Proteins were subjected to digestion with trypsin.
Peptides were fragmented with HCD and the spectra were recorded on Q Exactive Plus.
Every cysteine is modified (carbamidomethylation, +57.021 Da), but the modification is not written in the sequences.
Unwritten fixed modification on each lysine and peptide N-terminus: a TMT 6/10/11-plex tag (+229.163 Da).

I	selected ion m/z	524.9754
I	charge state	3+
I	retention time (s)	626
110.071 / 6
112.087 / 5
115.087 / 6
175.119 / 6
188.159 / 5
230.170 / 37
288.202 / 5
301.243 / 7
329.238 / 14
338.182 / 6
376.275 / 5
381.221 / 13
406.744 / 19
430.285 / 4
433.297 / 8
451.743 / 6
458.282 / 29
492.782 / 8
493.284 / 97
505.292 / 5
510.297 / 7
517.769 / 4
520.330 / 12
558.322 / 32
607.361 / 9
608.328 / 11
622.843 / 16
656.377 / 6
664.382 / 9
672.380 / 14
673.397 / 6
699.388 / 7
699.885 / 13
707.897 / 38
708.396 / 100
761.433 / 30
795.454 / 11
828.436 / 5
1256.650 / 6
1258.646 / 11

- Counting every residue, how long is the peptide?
  A total of 11 residues.

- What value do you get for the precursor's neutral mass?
  Applying (m/z − 1.00728) × 3 yields 1571.904 Da.

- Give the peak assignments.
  {"y1+": 376.275, "y2+": 433.297, "y3+": 520.330, "y4+": 607.361, "y5+": 664.382, "y6+": 761.433, "y6++": 381.221, "y9++": 558.322, "y10++": 622.843, "b1+": 329.238, "b2+": 458.282, "b4+": 656.377, "b5++": 406.744, "b5-NH3+": 795.454, "a1+": 301.243, "a2+": 430.285, "Imm-R-NH3": 112.087, "intact tag": 230.170}

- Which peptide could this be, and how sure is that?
  VEPTRPGSSGK
Confidence in the match: 0.99
Alternatives: nothing close

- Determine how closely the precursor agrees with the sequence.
  The error is +0.4 ppm, given a calculated m/z of 524.9752.

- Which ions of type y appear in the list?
  y1, y2, y3, y4, y5, y6, y9 and y10.

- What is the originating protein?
  Histone deacetylase (HDAC7, A0A8V0ZSG8), residues 460 to 470; the same sequence is also encoded elsewhere (other genes: 1).

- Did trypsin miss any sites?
  It has none.